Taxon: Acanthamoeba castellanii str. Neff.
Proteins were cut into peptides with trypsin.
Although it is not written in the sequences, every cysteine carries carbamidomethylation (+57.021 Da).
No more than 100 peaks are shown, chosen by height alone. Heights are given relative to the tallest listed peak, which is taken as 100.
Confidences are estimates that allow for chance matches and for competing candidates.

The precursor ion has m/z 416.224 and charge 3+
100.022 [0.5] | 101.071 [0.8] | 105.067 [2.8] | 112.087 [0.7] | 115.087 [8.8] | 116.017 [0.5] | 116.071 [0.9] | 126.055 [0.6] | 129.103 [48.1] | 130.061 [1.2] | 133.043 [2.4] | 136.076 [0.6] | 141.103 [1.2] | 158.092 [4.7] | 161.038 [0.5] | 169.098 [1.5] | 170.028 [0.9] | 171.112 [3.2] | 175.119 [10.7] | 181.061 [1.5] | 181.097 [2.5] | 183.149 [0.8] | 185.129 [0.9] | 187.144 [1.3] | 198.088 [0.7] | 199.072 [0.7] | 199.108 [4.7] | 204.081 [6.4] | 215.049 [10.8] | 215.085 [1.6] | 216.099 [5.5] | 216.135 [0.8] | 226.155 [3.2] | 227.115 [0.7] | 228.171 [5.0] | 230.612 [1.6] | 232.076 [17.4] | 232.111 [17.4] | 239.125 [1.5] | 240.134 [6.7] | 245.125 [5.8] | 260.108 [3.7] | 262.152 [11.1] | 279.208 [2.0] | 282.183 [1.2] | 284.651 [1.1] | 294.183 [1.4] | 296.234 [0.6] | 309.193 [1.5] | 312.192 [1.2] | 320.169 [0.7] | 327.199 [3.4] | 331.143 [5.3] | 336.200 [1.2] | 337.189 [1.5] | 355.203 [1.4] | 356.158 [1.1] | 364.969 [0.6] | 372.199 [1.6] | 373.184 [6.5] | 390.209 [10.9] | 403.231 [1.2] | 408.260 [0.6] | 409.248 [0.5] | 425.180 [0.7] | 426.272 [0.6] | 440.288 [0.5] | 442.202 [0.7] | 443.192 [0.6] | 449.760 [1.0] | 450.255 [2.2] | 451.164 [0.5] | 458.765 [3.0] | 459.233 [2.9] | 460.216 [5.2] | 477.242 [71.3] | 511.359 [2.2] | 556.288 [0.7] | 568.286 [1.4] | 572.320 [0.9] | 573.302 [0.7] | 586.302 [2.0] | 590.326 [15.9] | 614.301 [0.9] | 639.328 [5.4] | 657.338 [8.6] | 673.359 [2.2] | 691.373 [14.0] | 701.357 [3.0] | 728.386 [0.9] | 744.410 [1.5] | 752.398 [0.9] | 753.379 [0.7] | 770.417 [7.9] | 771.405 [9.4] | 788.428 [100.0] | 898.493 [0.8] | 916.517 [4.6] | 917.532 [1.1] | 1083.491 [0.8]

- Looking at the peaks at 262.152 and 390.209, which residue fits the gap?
  Between the peaks lies a gap of 128.057, matching glutamine (Q), for which the residue mass is 128.059.

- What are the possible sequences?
  ACVKPTISQSR (confidence 99%)

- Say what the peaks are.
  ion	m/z
y(1)	175.119
y(2)	262.152
y(3)	390.209
y(4)	477.242
y(4)++	239.125
y(5)	590.326
y(6)	691.373
y(7)	788.428
y(8)	916.517
y(8)++	458.765
b(2)	232.076
b(3)	331.143
b(4)	459.233
b(5)	556.288
b(6)	657.338
b(7)	770.417
y(1)-NH3	158.092
y(2)-NH3	245.125
y(3)-H2O	372.199
y(3)-NH3	373.184
y(4)-NH3	460.216
y(4)-NH3++	230.612
y(5)-H2O	572.320
y(5)-NH3	573.302
y(6)-H2O	673.359
y(6)-H2O++	337.189
y(7)-NH3	771.405
y(8)-H2O++	449.760
y(8)-NH3++	450.255
b(6)-H2O	639.328
b(6)-H2O++	320.169
a(2)	204.081
internal PT-CO	171.112
internal PT-H2O	181.097
internal SQ-H2O	198.088
internal PT	199.108
internal SQ	216.099
internal KP	226.155
internal VK	228.171
internal CV-CO	232.111
internal CV	260.108
internal PTI-H2O	294.183
internal PTI	312.192
internal VKPT	426.272
internal KPTI	440.288
immonium Q	101.071
immonium R-NH3	112.087
immonium C(cam)	133.043

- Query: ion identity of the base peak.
  That peak, m/z 788.428, is y(7): the last 7 residues (PTISQSR), charge 1+.